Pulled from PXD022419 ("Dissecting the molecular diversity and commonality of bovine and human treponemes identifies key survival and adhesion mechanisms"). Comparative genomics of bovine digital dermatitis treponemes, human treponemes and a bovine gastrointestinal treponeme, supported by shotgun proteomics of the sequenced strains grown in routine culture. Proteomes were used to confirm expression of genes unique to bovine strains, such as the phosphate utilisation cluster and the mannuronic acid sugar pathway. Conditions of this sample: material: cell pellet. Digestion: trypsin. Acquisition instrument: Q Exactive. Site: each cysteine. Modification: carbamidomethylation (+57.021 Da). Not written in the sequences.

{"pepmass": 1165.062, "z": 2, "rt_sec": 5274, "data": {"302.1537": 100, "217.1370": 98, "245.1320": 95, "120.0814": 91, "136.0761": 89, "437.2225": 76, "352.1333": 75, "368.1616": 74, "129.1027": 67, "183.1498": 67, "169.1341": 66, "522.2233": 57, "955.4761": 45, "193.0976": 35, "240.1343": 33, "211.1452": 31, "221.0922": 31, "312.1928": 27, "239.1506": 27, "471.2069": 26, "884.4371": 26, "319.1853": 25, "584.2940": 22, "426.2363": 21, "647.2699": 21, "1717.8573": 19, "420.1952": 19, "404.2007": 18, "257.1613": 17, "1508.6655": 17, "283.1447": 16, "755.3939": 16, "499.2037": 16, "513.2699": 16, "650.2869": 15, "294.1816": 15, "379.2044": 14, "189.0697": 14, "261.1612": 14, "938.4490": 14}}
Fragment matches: b(3) (302.1537), a(2) (217.1370), b(2) (245.1320), imm(F) (120.0814), imm(Y) (136.0761), internal MGY (352.1333), internal GYF (368.1616), y(4) (522.2233), internal PIT (312.1928), internal PITN (426.2363), internal MGYF (499.2037), internal PITNS (513.2699), y(5) (650.2869), internal PIT-H2O (294.1816)
Candidates:
- LMGYFPITNSLEEALQKMED | 90%
PTMs: none
Matched intensity: 50%
Bond coverage: 4 of 19
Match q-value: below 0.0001
Source protein: Anti-sigma factor antagonist (FUT82_07460, A0A0B7H111)